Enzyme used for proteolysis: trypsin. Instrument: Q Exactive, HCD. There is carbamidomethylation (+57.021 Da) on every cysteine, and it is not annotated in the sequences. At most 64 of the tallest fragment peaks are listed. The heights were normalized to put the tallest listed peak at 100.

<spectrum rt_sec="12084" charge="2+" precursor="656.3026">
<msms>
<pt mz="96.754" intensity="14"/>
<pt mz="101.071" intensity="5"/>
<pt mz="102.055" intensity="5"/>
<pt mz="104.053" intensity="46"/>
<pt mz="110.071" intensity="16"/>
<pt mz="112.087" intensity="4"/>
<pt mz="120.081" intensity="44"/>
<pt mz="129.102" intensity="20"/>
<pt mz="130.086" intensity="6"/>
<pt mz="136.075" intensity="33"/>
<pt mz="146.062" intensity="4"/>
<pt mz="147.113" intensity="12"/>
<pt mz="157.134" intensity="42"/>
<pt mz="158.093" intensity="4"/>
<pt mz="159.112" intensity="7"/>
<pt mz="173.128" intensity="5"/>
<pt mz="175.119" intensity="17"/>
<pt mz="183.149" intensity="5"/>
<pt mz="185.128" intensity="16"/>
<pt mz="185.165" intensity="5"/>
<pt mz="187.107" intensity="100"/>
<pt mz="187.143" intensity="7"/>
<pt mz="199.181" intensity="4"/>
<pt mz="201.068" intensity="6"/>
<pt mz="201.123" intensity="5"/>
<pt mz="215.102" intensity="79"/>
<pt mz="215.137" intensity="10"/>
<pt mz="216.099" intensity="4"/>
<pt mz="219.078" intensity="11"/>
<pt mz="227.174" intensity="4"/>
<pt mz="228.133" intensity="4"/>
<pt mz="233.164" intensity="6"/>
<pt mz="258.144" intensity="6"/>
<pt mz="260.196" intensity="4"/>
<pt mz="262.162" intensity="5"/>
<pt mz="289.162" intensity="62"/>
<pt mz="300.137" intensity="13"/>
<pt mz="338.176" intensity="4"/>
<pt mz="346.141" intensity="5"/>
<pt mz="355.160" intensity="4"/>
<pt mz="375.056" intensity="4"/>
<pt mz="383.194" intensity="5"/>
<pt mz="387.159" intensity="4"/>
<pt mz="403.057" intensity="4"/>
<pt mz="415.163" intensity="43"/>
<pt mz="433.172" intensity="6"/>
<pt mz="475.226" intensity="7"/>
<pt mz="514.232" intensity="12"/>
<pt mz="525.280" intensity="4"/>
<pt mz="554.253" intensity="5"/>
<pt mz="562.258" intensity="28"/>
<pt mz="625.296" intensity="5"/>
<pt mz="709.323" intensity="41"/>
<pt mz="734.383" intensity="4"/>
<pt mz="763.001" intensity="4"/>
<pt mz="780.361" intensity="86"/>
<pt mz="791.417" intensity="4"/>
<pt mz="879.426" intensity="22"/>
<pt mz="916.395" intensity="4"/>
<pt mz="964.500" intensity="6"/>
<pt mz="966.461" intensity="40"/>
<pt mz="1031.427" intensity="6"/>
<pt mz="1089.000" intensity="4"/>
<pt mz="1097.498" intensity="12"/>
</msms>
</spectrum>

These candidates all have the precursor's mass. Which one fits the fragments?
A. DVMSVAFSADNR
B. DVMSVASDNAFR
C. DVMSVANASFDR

(A)
Matches (b and y ions) = 13 for A, 10 for B and 10 for C.

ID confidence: very strong, 99%
Fragment annotation: 175.119 (y1), 289.162 (y2), 475.226 (y4), 562.258 (y5), 709.323 (y6), 355.160 (y6^2), 780.361 (y7), 879.426 (y8), 966.461 (y9), 1097.498 (y10), 215.102 (b2), 346.141 (b3), 433.172 (b4), 158.093 (y1-NH3), 387.159 (y3-NH3), 415.163 (b4-H2O), 514.232 (b5-H2O), 187.107 (a2), 201.068 (MS-H2O internal), 219.078 (MS internal), 258.144 (SVA internal), 104.053 (immonium M), 112.087 (immonium R-NH3), 120.081 (immonium F)